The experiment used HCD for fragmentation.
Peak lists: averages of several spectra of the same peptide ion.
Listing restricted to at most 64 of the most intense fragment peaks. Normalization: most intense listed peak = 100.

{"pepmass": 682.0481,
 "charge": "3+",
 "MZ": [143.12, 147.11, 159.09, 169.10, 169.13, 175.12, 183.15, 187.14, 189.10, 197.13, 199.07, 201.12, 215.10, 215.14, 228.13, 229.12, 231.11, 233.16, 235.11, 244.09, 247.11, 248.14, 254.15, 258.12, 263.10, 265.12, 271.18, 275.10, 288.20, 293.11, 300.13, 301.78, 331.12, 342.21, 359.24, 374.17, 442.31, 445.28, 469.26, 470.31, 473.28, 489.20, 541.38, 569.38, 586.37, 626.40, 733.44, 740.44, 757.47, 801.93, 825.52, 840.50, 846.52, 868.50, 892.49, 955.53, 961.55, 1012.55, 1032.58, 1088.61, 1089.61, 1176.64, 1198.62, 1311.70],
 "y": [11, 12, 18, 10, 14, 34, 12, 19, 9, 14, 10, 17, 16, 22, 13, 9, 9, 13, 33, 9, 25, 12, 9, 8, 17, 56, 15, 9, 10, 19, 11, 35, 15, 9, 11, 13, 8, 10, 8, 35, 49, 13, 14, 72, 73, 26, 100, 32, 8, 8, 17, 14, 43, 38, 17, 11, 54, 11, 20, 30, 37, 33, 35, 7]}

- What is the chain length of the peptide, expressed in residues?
  20 amino acid residues.

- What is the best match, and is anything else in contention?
  RITVVGGGQSGADLFLNALR (high)

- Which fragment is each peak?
  733.44 (y6), 586.37 (y5), 569.38 (b5), 961.55 (y8), 473.28 (y4), 846.52 (y7), 868.50 (b9), 1089.61 (y10), 1198.62 (b13), 470.31 (b4), 175.12 (y1), 1176.64 (y11), 740.44 (b8), 626.40 (b6), 215.14 (IT internal), 1032.58 (y9), 187.14 (IT-CO internal), 201.12 (TV internal), 331.12 (SGAD internal), 271.18 (y2-NH3), 840.50 (a9), 541.38 (a5), 197.13 (IT-H2O internal), 228.13 (LN internal), 359.24 (y3), 1012.55 (b11), 300.13 (GGGQ internal), 955.53 (b10), 288.20 (y2), 244.09 (GAD internal), 342.21 (b7(2+)), 229.12 (DL internal), 469.26 (b10-H2O(2+)), 442.31 (a4), 1311.70 (b14)

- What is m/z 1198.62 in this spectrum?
  The ion b13 gives the peak at m/z 1198.62; it corresponds to the first 13 residues (RITVVGGGQSGAD), charge 1+.

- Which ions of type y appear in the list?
  y1, y2, y3, y4, y5, y6, y7, y8, y9, y10 and y11.